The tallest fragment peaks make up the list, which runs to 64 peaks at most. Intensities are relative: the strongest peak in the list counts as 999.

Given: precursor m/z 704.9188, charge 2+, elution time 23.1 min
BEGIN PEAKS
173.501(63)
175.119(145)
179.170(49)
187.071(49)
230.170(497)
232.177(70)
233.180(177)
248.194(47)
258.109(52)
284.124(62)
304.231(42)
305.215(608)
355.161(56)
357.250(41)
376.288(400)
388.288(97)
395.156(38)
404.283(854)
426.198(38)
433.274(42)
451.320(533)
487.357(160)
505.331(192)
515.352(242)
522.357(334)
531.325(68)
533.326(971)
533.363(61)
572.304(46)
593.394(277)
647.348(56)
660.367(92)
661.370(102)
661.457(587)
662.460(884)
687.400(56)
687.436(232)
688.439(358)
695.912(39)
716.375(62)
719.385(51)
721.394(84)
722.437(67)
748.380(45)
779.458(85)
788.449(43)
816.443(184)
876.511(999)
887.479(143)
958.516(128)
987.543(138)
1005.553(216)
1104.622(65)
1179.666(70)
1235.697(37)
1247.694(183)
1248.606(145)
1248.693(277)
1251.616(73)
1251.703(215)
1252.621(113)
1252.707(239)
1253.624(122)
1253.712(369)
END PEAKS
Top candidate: (tmtpro)-VEPGEAAK(tmtpro), 99%
Modifications: a TMTpro tag on the N-terminus and a TMTpro tag on K8 | Mass error: +0.8 ppm | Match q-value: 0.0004 | From protein: Similar to human chromosome 1 open reading frame 52 (C2h1orf52, A0A8I6AL75) | Residues: 171-178 | Species: Rattus norvegicus | Stretches of unproven order: none
Peak labels: 451.320 [y1], 522.357 [y2], 593.394 [y3], 722.437 [y4], 779.458 [y5], 876.511 [y6], 1005.553 [y7], 404.283 [b1], 533.326 [b2], 687.400 [b4], 816.443 [b5], 887.479 [b6], 958.516 [b7], 987.543 [y7-H2O], 376.288 [a1], 505.331 [a2], 788.449 [a5], 695.912 [p-H2O++], 187.071 [internal GE], 258.109 [internal GEA], 284.124 [internal EPG], 355.161 [internal PGEA], 426.198 [internal PGEAA], 305.215 [intact tag]

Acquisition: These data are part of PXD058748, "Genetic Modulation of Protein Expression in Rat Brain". Taxonomy: Rattus norvegicus. Sample details: material: whole brain. Proteolysis: trypsin. Tandem mass spectra were obtained on Orbitrap Fusion by means of HCD fragmentation.